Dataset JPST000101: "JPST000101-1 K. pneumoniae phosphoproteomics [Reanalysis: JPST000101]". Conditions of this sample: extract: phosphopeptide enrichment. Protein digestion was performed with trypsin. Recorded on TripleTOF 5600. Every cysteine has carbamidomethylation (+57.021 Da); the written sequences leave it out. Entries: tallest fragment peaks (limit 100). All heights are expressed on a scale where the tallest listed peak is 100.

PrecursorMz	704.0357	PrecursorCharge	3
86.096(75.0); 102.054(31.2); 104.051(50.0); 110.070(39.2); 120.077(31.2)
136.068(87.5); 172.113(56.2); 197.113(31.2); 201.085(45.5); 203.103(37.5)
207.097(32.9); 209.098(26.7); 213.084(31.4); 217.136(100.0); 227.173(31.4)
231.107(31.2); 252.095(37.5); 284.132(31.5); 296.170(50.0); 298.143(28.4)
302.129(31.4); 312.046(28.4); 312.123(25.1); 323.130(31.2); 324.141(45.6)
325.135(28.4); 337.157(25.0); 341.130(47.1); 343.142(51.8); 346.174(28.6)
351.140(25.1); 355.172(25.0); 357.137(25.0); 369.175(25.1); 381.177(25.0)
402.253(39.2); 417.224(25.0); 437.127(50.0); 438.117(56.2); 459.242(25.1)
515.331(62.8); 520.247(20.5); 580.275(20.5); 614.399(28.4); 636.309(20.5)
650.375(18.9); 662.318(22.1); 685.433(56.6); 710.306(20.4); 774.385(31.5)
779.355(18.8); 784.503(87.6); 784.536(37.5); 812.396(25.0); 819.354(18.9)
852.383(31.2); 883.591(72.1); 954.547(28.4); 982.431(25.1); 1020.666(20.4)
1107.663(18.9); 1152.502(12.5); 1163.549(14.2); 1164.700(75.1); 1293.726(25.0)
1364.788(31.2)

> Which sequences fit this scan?
MLTEAAEAEGSHVVAVLLNR
Conf.: high, 99%

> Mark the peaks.
402.25 y3, 515.33 y4, 614.40 y5, 685.43 y6, 784.50 y7, 1107.66 y10, 1164.70 y11, 1293.73 y12, 1364.79 y13, 346.17 b3, 217.14 a2, 86.10 Imm-L/I, 102.05 Imm-E, 104.05 Imm-M, 110.07 Imm-H